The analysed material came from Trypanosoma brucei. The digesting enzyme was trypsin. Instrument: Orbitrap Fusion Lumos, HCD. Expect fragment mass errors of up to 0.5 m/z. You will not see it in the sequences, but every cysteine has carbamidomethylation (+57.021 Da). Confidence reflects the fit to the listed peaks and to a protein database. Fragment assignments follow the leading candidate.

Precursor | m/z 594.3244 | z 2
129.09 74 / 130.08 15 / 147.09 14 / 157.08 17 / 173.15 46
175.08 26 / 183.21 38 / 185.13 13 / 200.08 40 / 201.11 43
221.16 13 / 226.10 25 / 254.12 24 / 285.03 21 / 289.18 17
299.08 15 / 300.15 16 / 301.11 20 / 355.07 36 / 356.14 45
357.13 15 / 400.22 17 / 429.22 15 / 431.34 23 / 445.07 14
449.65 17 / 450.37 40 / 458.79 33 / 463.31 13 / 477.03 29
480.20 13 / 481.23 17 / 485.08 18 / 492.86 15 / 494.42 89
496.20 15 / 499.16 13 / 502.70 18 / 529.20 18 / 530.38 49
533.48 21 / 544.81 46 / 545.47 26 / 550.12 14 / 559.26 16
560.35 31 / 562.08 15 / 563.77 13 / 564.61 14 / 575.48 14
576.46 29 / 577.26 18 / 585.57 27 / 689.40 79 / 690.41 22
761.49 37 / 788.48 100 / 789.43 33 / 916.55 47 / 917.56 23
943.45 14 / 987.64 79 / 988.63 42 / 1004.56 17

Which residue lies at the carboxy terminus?
R (arginine).

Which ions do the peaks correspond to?
175.08 y1 +R, 431.34 y3 +QK, 560.35 y4 +E, 689.40 y5 +E, 788.48 y6 +V, 916.55 y7 +Q, 458.79 y7^2, 987.64 y8 +A, 494.42 y8^2, 544.81 y9^2 +T, 201.11 b2 +VT, 400.22 b4 +AQ, 157.08 y1-H2O, 183.21 b2-H2O, 254.12 b3-H2O, 481.23 b5-H2O, 173.15 a2, 585.57 precursor-H2O^2, 690.41 y5+i, 789.43 y6+i, 917.56 y7+i, 988.63 y8+i

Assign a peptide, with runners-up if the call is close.
VTAQVEEQKR
Reliability: 99%

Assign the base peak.
The peak at m/z 788.48 is the ion y6, which here means the last 6 residues (VEEQKR), charge 1+.

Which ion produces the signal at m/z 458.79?
For m/z 458.79, the assignment is y7^2: the last 7 residues (QVEEQKR), charge 2+.

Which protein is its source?
Large ribosomal subunit protein bL21m (Tb07.5F10.440, Q57UP4), residues 85 to 94.